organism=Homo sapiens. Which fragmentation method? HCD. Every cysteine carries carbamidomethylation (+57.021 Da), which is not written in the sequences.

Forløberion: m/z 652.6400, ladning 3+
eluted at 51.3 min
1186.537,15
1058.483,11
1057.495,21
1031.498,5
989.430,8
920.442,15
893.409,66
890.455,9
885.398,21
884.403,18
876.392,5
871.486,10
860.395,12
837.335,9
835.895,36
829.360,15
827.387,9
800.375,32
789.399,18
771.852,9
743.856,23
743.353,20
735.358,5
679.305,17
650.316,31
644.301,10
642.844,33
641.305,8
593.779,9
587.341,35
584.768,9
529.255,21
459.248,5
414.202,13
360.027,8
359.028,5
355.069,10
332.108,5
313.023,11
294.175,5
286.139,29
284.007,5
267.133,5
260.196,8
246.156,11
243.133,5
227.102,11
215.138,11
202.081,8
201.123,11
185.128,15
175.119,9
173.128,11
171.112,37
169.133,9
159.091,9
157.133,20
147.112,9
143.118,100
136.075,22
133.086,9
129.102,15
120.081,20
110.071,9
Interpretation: GLDANWLEHMSDHFRK - 0.99
Modified residues: none
Elemental formula: C86H126N26O25S
Calculated mass: 1954.9108 Da
Source protein: Raftlin (RFTN1, Q14699)
Residues: 313-328
Annotation:
1186.537,15 "y9"
1058.483,11 "?"
1057.495,21 "y8"
1031.498,5 "?"
989.430,8 "?"
920.442,15 "y7"
893.409,66 "y14^2"
890.455,9 "?"
885.398,21 "?"
884.403,18 "y14-H2O^2"
876.392,5 "?"
871.486,10 "?"
860.395,12 "?"
837.335,9 "?"
835.895,36 "y13^2"
829.360,15 "?"
827.387,9 "y13-NH3^2"
800.375,32 "y12^2"
789.399,18 "y6"
771.852,9 "?"
743.856,23 "y11^2 13C"
743.353,20 "y11^2"
735.358,5 "?"
679.305,17 "?"
650.316,31 "y10^2"
644.301,10 "?"
642.844,33 "?"
641.305,8 "y10-H2O^2"
593.779,9 "y9^2"
587.341,35 "y4"
584.768,9 "y9-H2O^2"
529.255,21 "y8^2"
459.248,5 "?"
414.202,13 "?"
360.027,8 "?"
359.028,5 "?"
355.069,10 "?"
332.108,5 "?"
313.023,11 "?"
294.175,5 "y4^2"
286.139,29 "b3"
284.007,5 "?"
267.133,5 "?"
260.196,8 "?"
246.156,11 "?"
243.133,5 "internal LE"
227.102,11 "?"
215.138,11 "internal LE-CO"
202.081,8 "?"
201.123,11 "?"
185.128,15 "?"
175.119,9 "?"
173.128,11 "?"
171.112,37 "b2"
169.133,9 "?"
159.091,9 "immonium W"
157.133,20 "?"
147.112,9 "y1"
143.118,100 "a2"
136.075,22 "?"
133.086,9 "?"
129.102,15 "y1-H2O"
120.081,20 "immonium F"
110.071,9 "immonium H"